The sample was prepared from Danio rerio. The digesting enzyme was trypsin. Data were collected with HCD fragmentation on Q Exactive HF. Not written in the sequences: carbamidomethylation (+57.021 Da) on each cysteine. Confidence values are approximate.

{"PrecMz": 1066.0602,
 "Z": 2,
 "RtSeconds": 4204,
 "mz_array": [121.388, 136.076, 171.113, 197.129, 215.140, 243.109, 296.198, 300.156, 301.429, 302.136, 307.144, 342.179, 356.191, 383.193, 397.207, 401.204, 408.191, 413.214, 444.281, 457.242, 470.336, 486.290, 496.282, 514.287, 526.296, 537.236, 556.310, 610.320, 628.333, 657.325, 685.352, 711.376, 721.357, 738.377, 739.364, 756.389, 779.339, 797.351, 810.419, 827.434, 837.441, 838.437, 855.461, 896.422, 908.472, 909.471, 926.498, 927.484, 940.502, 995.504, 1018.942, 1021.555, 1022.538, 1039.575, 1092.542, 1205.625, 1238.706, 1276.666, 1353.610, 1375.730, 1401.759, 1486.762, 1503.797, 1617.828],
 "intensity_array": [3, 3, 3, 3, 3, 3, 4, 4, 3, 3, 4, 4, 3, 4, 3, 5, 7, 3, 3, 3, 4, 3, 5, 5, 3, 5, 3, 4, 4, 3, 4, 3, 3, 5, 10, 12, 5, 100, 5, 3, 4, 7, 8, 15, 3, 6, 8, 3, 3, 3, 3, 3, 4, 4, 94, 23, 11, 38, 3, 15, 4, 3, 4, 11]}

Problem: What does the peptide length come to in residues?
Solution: Number of residues: 19.

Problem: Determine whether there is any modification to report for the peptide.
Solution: No modification to report.

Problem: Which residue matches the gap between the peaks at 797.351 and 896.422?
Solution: The difference is 99.071, which corresponds to valine (V), residue mass 99.068.

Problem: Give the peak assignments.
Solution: 307.144 y2 +CK; 408.191 y3 +T; 537.236 y4 +E; 797.351 y6 +PY; 896.422 y7 +V; 1092.542 y9 +PV; 1205.625 y10 +L; 1276.666 y11 +A; 1375.730 y12 +V; 1503.797 y13 +Q; 1617.828 y14 +N; 171.113 b2 +VA; 300.156 b3 +E; 401.204 b4 +T; 514.287 b5 +L; 628.333 b6 +N; 756.389 b7 +Q; 855.461 b8 +V; 926.498 b9 +A; 1039.575 b10 +L; 779.339 y6-H2O; 1486.762 y13-NH3; 383.193 b4-H2O; 496.282 b5-H2O; 610.320 b6-H2O; 738.377 b7-H2O; 739.364 b7-NH3; 837.441 b8-H2O; 838.437 b8-NH3; 909.471 b9-NH3; 486.290 a5; 197.129 internal PV; 215.140 internal TL; 243.109 internal NQ; 296.198 internal PVV; 302.136 internal AET; 342.179 internal NQV; 356.191 internal LNQ; 413.214 internal NQVA; 457.242 internal TLNQ; 556.310 internal PVVPY; 685.352 internal PVVPYE; 136.076 imm. Y

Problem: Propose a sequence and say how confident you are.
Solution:
* VAETLNQVALPVVPYETCK, 99%

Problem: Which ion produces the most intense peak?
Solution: What appears at m/z 797.351 is y6, namely the last 6 residues (PYETCK), charge 1+.

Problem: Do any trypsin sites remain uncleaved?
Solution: The peptide contains none.

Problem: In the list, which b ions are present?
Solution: b2, b3, b4, b5, b6, b7, b8, b9 and b10.